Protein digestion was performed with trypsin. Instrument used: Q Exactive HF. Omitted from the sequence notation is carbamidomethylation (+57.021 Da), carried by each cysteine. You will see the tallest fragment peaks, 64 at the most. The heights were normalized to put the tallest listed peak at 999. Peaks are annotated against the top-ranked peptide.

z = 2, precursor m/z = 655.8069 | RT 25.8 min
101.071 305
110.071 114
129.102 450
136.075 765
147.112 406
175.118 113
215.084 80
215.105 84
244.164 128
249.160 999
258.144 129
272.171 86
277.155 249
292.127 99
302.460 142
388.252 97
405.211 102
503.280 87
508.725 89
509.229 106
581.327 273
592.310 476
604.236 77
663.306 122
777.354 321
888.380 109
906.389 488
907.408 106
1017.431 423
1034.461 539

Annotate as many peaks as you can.
147.11: y1 +K
388.25: y3 +LQ
503.28: y4 +D
663.31: y5 +C
777.35: y6 +N
906.39: y7 +E
1034.46: y8 +Q
277.16: b2 +LY
405.21: b3 +Q
129.10: y1-H2O
258.14: y2-NH3
888.38: y7-H2O
1017.43: y8-NH3
508.73: y8-H2O++
509.23: y8-NH3++
249.16: a2
292.13: int. YQ
101.07: imm Q
136.08: imm Y

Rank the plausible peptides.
{"LYQENCDLQK": 0.99}